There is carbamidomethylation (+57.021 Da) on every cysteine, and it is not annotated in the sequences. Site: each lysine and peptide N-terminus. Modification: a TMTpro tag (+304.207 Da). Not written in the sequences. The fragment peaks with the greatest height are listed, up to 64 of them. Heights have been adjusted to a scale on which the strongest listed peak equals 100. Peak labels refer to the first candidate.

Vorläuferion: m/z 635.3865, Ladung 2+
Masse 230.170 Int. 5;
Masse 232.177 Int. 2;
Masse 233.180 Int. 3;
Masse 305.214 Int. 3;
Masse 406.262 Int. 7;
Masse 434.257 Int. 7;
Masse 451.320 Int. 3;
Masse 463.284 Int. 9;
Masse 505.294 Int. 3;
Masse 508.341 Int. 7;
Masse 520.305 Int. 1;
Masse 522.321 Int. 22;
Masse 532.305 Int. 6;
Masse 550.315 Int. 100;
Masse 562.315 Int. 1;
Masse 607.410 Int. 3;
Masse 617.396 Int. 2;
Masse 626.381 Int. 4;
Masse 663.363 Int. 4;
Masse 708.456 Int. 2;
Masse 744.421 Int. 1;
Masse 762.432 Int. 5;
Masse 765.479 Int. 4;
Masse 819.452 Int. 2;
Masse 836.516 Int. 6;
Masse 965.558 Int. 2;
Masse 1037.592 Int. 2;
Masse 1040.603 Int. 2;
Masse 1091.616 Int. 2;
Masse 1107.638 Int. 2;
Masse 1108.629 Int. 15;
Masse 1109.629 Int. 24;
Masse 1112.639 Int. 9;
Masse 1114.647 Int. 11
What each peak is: y1 +K at 451.320 | y2 +G at 508.341 | y3 +V at 607.410 | y4 +T at 708.456 | y5 +G at 765.479 | y6 +A at 836.516 | b1 +E at 434.257 | b2 +A at 505.294 | b3 +G at 562.315 | b4 +T at 663.363 | b5 +V at 762.432 | b6 +G at 819.452 | b5-H2O at 744.421 | a1 at 406.262 | precursor-H2O 2+ at 626.381 | cleaved tag at 305.214
Peptide: EAGTVGK
Assignment confidence: 0.99
Modifications: only the fixed ones | Calculated mass: 1268.7585 Da | Error: -0.1 ppm | Intensity explained: 22% | Bonds covered: 6 of 6 | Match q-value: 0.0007 | From protein: Ketosamine-3-kinase (Fn3krp, Q8K274) | Location: 124-130 | Taxon: Mus musculus | Stretches of unproven order: none

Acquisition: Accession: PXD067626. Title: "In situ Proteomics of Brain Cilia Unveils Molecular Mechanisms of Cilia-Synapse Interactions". Source organism: Mus musculus. Conditions of this sample: extract: streptavidin-enriched biotinylated proteins; fraction: fraction 4. Cleaved with trypsin. Fragmentation type: HCD.